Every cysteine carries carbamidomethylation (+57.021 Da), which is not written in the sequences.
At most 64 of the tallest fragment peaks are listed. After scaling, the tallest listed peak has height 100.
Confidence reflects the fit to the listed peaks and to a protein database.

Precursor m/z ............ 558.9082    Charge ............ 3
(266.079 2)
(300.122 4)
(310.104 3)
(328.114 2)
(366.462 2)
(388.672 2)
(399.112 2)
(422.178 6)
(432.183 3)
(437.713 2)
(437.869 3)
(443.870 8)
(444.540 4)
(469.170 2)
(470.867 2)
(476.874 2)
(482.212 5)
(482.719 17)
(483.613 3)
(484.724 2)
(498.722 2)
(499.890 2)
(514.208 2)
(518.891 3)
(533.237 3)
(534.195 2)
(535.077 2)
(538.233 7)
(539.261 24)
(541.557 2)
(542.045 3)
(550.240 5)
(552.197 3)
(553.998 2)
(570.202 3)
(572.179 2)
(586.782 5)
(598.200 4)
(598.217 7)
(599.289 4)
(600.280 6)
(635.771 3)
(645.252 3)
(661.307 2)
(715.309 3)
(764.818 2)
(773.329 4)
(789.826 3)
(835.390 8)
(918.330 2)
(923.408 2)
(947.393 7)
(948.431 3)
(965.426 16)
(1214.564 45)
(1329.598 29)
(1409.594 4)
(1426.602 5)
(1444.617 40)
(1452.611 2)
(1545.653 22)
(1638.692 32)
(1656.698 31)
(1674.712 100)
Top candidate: [Formyl]-TTDDHIEREQCSR (fair); alternatively T[Formyl]TDDHIEREQCSR (speculative)
The peaks do not settle the modification site.
Precursor neutral mass: 1673.703 Da
Peak identities, taking the likeliest candidate:
* 422.178 = y3
* 550.240 = y4
* 835.390 = y6
* 482.719 = y7^2
* 539.261 = y8^2
* 1214.564 = y9
* 1329.598 = y10
* 443.870 = y10^3
* 1444.617 = y11
* 482.212 = y11^3
* 1545.653 = y12
* 773.329 = y12^2
* 598.217 = b5
* 498.722 = b8^2
* 947.393 = y7-NH3
* 1426.602 = y11-H2O
* 764.818 = y12-NH3^2
* 328.114 = b3-H2O
* 1674.712 = prec
* 469.170 = internal TDDH

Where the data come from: Protein cleavage by trypsin. The instrument used was timsTOF Pro.